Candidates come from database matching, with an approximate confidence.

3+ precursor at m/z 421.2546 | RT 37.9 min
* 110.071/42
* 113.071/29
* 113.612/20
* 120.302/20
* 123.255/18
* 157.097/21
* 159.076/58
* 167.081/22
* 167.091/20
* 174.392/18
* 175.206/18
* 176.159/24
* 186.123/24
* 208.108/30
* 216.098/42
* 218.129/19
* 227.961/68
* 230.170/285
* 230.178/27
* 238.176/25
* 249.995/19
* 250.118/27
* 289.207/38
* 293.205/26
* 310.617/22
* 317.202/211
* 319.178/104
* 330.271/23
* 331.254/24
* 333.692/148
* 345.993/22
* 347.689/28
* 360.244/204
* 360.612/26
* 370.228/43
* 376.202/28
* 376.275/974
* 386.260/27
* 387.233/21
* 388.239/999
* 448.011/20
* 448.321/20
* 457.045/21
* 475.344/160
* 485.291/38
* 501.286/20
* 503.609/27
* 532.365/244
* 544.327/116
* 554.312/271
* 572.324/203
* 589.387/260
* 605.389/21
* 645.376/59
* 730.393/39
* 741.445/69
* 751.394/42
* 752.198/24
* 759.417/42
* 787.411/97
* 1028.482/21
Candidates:
- (tmt)-SAPSTGGVK(tmt) [99%]
Calculated mass: 1260.7443 Da | Mass error: -1.9 ppm | Share of listed intensity explained: 77% | Protein: Histone H3.3A (His3.3A, C0HL66) | Taxon: Drosophila melanogaster
Matched peaks: 157.097 GV internal | 159.076 TG internal | 216.098 TGG internal | 230.170 intact tag | 238.176 y2++ | 289.207 a1 | 317.202 b1 | 360.244 a2 | 370.228 b2-H2O | 376.275 y1 | 388.239 b2 | 475.344 y2 | 485.291 b3 | 532.365 y3 | 544.327 a4 | 554.312 b4-H2O | 572.324 b4 | 589.387 y4 | 730.393 b6 | 759.417 a7 | 787.411 b7

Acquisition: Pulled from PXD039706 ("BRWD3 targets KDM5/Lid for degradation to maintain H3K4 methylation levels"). The sample was prepared from Drosophila melanogaster. Conditions of this sample: material: embryos; time: 18-24 h after egg laying; extract: anti-HA immunoprecipitation; mixed conditions: BRWD3-HA IP and Oregon-R control IP, 3 replicates each. The proteins underwent trypsin digestion. Mass spectrometer: Orbitrap Fusion. Fragmentation method: HCD.